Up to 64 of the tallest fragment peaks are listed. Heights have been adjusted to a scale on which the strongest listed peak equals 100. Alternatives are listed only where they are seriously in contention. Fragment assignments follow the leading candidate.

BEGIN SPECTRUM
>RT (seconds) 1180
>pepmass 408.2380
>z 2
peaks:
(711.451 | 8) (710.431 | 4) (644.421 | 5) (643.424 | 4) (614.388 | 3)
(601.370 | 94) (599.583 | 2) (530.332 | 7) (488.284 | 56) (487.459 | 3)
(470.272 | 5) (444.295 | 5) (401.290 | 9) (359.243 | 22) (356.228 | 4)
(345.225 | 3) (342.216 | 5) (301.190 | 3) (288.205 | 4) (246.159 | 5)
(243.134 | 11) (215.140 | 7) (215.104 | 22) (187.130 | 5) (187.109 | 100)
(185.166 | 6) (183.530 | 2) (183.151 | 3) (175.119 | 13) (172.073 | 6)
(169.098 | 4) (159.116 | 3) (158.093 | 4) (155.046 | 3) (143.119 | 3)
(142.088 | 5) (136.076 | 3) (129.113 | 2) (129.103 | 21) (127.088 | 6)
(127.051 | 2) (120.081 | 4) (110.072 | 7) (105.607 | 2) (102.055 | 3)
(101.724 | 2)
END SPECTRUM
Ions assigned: 175.119 -> y1+ +R, 246.159 -> y2+ +A, 359.243 -> y3+ +I, 488.284 -> y4+ +E, 601.370 -> y5+ +L, 301.190 -> y5++, 215.104 -> b2+ +DV, 158.093 -> y1-NH3+, 342.216 -> y3-NH3+, 470.272 -> y4-H2O+, 187.109 -> a2+, 215.140 -> internal-LE-CO, 243.134 -> internal-LE, 102.055 -> imm(E), 129.113 -> imm(R)
Rank 1: DVLEIAR
Match confidence: 0.99
Other contenders: none close
Mods: none
Elemental formula: C35H62N10O12
Share of listed intensity explained: 71%
Bond coverage: 5 of 6
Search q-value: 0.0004
Source protein: Hydantoin utilization protein A (DEACI_1481, A0A8S0W2N5)
Location: 85-91
Protein's organism: Acididesulfobacillus acetoxydans
Observed mass: 814.461 Da

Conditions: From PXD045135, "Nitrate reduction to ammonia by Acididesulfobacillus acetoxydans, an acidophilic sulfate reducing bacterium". Derived from Acididesulfobacillus acetoxydans. Digested with trypsin. Setup: Orbitrap Exploris 480, HCD.